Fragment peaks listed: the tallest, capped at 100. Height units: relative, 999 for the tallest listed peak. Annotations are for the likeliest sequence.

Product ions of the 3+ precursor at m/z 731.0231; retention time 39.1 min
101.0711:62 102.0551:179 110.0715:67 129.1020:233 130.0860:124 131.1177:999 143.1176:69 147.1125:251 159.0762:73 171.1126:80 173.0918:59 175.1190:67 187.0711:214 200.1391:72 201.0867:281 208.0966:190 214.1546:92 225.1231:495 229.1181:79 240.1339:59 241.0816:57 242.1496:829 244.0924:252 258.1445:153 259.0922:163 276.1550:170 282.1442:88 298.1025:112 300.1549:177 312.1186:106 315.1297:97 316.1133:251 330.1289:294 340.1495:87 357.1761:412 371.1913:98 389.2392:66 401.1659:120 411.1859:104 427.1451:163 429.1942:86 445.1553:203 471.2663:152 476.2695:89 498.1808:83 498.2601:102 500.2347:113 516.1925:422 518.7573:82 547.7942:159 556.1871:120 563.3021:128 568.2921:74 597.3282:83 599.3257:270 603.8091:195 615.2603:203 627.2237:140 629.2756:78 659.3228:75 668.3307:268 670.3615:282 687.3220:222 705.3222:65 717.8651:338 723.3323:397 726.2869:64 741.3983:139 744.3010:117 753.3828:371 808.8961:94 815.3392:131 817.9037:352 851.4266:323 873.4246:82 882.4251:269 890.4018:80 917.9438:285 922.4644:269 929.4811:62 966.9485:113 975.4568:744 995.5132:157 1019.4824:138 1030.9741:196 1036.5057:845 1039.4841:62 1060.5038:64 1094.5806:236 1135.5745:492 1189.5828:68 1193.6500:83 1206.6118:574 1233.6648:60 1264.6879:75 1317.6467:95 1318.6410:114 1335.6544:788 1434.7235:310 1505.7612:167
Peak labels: 147.1125 y1 +K | 276.1550 y2 +E | 389.2392 y3 +L | 476.2695 y4 +S | 563.3021 y5 +S | 723.3323 y6 +C[Carbamidomethyl] | 851.4266 y7 +K | 922.4644 y8 +A | 1036.5057 y9 +N | 518.7573 y9²⁺ | 1135.5745 y10 +V | 568.2921 y10²⁺ | 1206.6118 y11 +A | 603.8091 y11²⁺ | 1335.6544 y12 +E | 668.3307 y12²⁺ | 1434.7235 y13 +V | 717.8651 y13²⁺ | 1505.7612 y14 +A | 753.3828 y14²⁺ | 817.9037 y15²⁺ +E | 882.4251 y16²⁺ +E | 917.9438 y17²⁺ +A | 975.4568 y18²⁺ +D | 1039.4841 y19²⁺ +Q | 242.1496 b2 +LQ | 357.1761 b3 +D | 129.1020 y1-H2O | 130.0860 y1-NH3 | 258.1445 y2-H2O | 705.3222 y6-H2O | 1019.4824 y9-NH3 | 1189.5828 y11-NH3 | 1317.6467 y12-H2O | 659.3228 y12-H2O²⁺ | 808.8961 y15-H2O²⁺ | 873.4246 y16-H2O²⁺ | 966.9485 y18-NH3²⁺ | 1030.9741 y19-NH3²⁺ | 225.1231 b2-NH3 | 340.1495 b3-NH3 | 411.1859 b4-NH3 | 214.1546 a2 | 143.1176 int AV-CO | 159.0762 int DA-CO | 171.1126 int AV | 173.0918 int AE-CO | 187.0711 int DA | 200.1391 int AK | 201.0867 int AE | 229.1181 int VE | 241.0816 int EE-H2O | 244.0924 int QD | 259.0922 int EE | 282.1442 int EAV-H2O | 298.1025 int DAE-H2O | 300.1549 int EAV | 312.1186 int AEE-H2O | 315.1297 int QDA | 316.1133 int DAE | 330.1289 int AEE | 371.1913 int AVEA | 401.1659 int AEEA | 429.1942 int EEAV | 445.1553 int DAEE | 101.0711 immonium Q | 102.0551 immonium E | 1318.6410 y12-H2O 13C
Rank 1: LQDAEEAVEAVNAKC[Carbamidomethyl]SSLEK
Est. probability: 99%
Lower-ranked matches: none close
Modified residues: carbamidomethylation on C15 | Elemental formula: C90H151N25O36S | Calculated mass: 2190.0474 Da | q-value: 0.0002 | From protein: Myosin-6 (MYH6, P13533) | Location: 1399-1418 | Stretches of unproven order: none
Another precursor seems to contribute: VVEGPREVEVVASTAAGAPAQR (3+), giving 175.1190 y1 | 471.2663 y4 | 599.3257 y6 | 670.3615 y7 | 741.3983 y8 | 929.4811 y10 | 995.5132 b9 | 1094.5806 b10 | 1193.6500 b11 | 1264.6879 b12

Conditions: Sample organism: Homo sapiens. Experimental condition: material: right atrium biopsy; clinical group: mitral valve regurgitation; fraction: 11. Protease: trypsin. Recorded with HCD fragmentation (instrument: Q Exactive).